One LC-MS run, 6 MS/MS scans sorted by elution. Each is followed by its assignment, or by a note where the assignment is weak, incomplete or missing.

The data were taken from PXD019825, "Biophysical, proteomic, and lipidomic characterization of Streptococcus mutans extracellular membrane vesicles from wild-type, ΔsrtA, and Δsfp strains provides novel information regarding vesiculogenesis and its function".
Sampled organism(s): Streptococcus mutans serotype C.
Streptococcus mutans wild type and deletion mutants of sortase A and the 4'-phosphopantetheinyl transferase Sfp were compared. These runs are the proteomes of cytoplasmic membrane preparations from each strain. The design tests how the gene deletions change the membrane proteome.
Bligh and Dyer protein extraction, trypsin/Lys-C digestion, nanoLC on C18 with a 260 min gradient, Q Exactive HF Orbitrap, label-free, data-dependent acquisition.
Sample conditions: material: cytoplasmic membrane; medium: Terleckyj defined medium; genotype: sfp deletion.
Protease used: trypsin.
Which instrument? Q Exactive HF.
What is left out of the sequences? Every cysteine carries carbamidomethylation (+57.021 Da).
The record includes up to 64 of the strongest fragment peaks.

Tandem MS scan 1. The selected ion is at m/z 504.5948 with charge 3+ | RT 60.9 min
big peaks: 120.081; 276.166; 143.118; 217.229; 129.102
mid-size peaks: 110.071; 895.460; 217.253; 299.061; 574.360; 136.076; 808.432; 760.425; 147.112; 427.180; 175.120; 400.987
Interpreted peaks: 120.08 immonium F, 129.10 y1-H2O, 147.11 y1, 574.36 y5, 760.43 y7
Putative peptide: KEFEAFGETLNVK (0.90)
Modifications: none
Matched intensity: 37%

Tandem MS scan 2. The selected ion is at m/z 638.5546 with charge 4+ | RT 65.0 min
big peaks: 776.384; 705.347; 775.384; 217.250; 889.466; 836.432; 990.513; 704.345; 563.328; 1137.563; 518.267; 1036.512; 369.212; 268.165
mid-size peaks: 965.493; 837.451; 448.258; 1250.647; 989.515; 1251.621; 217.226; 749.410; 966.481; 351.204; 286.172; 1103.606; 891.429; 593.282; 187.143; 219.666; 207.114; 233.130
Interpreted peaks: 563.33 y4, 593.28 int(SWYR), 749.41 y5, 836.43 y6, 965.49 y7, 1036.51 y8, 1137.56 y9, 1250.65 y10
Putative peptide: SAQSFEHVDHYLTAESWYRPK (0.90)
Modifications: none
Matched intensity: 25%
Probably co-isolated: ATLTLAWGTANR, 2+, precursor 637.85. Ions: 286.17 b3, 518.27 y5, 704.35 y6, 775.38 y7, 989.52 y9

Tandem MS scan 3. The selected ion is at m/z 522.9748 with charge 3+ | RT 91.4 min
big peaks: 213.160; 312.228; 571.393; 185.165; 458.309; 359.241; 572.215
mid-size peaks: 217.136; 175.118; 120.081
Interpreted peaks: 175.12 y1, 185.17 a2, 213.16 b2, 312.23 b3, 359.24 y3, 458.31 y4, 571.39 y5
Putative peptide: VLVIPTDEELVIAR (0.90)
Modifications: none
Matched intensity: 86%

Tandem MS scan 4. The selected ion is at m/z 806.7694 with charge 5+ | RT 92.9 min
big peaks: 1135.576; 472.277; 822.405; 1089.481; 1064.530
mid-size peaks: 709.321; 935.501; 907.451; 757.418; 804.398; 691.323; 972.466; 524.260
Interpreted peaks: 524.26 b10-NH3++, 709.32 b7, 804.40 b8-H2O, 822.41 b8, 1064.53 b10, 1135.58 b11
Putative peptide: AANDHLSILEAWSDNDTPYLHDDGDNM(ox)INMDNKLR (0.30); AANDHLSILEAWSDNDTPYLHDDGDNMINM(ox)DNKLR (0.30)
Same sequence; the site is what is uncertain.

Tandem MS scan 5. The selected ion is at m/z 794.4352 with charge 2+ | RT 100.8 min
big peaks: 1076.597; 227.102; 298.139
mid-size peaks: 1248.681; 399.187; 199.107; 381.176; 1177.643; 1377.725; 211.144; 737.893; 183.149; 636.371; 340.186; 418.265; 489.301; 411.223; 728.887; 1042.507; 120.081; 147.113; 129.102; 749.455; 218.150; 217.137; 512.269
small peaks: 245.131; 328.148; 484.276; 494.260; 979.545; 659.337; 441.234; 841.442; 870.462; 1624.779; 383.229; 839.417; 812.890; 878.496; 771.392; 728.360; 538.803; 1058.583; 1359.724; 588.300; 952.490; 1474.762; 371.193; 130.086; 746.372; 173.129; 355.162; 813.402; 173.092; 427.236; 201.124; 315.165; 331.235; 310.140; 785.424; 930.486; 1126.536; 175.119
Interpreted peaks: 120.08 immonium F, 129.10 y1-H2O, 130.09 y1-NH3, 147.11 y1, 173.09 int(AT), 183.15 a2, 199.11 int(TP), 201.12 y2-NH3, 211.14 b2, 218.15 y2, 227.10 int(PE), 298.14 int(PEA), 310.14 int(PTE-H2O), 328.15 int(PTE), 331.24 y3, 340.19 b3, 371.19 int(ATPT), 383.23 a4, 399.19 int(PEAT), 411.22 b4, 418.27 y4, 441.23 int(PTEL), 484.28 a5, 489.30 y5, 494.26 b5-H2O, 512.27 b5, 538.80 y10++, 588.30 int(PTELF), 636.37 y6, 659.34 int(PTELFA), 728.89 y14-H2O++, 737.89 y14++, 749.46 y7, 785.42 precursor-H2O++, 839.42 b8, 878.50 y8, 952.49 b9, 979.55 y9, 1058.58 y10-H2O, 1076.60 y10, 1177.64 y11, 1248.68 y12, 1359.72 y13-H2O, 1377.73 y13
Putative peptide: IPEATPTELFASLAK (0.99)
Modifications: none
Matched intensity: 83%

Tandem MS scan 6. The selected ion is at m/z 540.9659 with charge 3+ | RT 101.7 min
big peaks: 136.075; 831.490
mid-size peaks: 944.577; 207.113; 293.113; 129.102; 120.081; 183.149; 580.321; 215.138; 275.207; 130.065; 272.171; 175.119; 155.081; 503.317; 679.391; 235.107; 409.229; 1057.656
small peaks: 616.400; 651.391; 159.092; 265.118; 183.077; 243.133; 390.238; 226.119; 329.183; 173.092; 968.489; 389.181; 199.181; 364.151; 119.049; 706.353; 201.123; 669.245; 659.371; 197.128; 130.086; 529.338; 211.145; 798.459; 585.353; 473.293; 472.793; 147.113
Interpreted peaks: 129.10 y1-H2O, 130.09 y1-NH3, 136.08 immonium Y, 147.11 y1, 173.09 a2, 183.08 b2-H2O, 201.12 int(LS), 207.11 int(AY-CO), 215.14 int(EI-CO), 235.11 int(AY), 243.13 int(EI), 265.12 int(YE-CO), 275.21 y2, 293.11 int(YE), 329.18 int(LSQ), 364.15 int(AYE), 390.24 y3, 472.79 y8++, 473.29 y8++ 13C, 503.32 y4, 529.34 y9++, 585.35 y10-NH3++, 616.40 y5, 831.49 y7, 944.58 y8, 1057.66 y9
Putative peptide: EAAYEILSQLLDKK (0.99)
Modifications: none
Matched intensity: 66%